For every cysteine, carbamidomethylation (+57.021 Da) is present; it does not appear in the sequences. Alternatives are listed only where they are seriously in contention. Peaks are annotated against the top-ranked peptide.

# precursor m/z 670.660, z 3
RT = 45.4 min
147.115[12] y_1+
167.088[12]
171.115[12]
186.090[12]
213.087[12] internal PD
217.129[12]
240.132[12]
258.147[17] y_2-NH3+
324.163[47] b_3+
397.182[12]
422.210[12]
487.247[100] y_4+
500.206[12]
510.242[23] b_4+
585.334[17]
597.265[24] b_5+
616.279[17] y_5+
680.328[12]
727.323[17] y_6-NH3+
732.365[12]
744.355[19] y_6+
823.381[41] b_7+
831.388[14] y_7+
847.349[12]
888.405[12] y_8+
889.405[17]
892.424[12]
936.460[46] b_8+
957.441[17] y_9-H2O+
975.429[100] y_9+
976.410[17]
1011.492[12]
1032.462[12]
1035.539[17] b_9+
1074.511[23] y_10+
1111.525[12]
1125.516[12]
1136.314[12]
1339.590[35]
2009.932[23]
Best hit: SVHWSPELVSGSQEPDQK
Match probability: 0.99
Elemental formula: C87H132N24O31 | Monoisotopic mass: 2008.9490 Da | Bonds covered: 12 of 17 | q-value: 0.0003 | Neutral mass: 2008.958 Da | Residues whose order the peaks leave open: S1-H3, P6-E7, P15-Q17

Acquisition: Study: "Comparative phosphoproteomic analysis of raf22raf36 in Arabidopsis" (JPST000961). Species of origin: Arabidopsis thaliana. Digestion: trypsin. Acquisition was done on TripleTOF 5600.